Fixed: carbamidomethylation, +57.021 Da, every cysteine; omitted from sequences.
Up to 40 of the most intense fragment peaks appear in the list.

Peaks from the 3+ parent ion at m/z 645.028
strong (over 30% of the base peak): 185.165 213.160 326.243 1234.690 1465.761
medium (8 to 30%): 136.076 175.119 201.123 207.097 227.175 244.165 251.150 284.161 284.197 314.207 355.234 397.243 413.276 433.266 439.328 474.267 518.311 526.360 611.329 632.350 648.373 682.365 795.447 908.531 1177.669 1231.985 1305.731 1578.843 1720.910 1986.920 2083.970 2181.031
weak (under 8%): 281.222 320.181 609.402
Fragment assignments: y(6) = 474.267; y(7) +H = 611.329; y(8) +A = 682.365; y(9) +L = 795.447; y(10) +L = 908.531; y(13) +PTA = 1177.669; y(14) +G = 1234.690; y(15) +A = 1305.731; y(16) +C = 1465.761; y(17) +I = 1578.843; y(19) +AA = 1720.910; b(2) +IV = 213.160; b(3) +A = 284.197; b(4) +A = 355.234; a(2) = 185.165; internal-LL = 227.175
Hits:
1. IVAAICAGPTALLAHGVGGGK: 0.99
Calculated mass: 1932.0615 Da
Share of listed intensity explained: 50%
Cleavages seen: 12 of 20
Protein match: DJ-1/PfpI domain-containing protein (NEMVEDRAFT_v1g190290, A7SJ12)

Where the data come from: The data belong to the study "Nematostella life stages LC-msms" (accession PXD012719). Organism(s): Nematostella vectensis. The enzyme used for digestion was trypsin. Source instrument: Q Exactive. Fragment peaks have been charge-reduced to 1+ wherever their charge could be determined.